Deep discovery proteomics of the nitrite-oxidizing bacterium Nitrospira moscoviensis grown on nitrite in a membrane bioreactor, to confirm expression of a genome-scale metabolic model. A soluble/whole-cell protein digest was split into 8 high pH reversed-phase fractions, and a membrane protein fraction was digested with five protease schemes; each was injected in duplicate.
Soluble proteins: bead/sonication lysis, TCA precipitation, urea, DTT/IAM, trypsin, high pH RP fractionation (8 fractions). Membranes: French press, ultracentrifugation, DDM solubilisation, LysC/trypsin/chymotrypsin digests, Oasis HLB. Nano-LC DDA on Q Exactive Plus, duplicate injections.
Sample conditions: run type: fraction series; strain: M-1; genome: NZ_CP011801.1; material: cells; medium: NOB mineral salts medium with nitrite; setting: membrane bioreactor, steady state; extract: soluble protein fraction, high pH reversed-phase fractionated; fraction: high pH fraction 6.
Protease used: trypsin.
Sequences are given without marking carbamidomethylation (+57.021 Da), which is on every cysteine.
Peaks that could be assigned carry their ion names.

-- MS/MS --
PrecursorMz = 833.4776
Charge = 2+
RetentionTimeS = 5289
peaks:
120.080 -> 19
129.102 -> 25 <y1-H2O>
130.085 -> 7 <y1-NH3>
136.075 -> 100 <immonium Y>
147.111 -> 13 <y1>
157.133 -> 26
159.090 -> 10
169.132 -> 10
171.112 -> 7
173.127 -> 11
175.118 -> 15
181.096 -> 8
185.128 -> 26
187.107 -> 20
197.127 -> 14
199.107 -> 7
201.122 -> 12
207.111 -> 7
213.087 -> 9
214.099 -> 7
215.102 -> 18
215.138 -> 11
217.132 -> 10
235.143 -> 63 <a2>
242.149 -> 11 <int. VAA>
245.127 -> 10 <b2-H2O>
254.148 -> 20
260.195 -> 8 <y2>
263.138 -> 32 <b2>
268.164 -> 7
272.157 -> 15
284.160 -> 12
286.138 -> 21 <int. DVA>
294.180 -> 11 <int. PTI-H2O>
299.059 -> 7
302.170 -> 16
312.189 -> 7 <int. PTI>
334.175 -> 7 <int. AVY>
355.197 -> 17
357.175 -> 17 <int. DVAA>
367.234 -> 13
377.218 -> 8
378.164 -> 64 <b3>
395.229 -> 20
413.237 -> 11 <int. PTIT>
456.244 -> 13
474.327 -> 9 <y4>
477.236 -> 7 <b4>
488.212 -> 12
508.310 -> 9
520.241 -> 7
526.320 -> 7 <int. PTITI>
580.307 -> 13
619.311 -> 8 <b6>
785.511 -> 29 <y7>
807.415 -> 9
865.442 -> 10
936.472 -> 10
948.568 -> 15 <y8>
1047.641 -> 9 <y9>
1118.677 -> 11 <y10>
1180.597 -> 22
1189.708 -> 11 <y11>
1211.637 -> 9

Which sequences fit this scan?
YVDVAAVYPTITILK
Confidence: 0.90
Another precursor seems to contribute: ALSLTPFAGDITFNAK, 2+, precursor 833.44. Ions: b2 185.128, b3 272.157, y5 580.307, y8 865.442, y9 936.472, y11 1180.597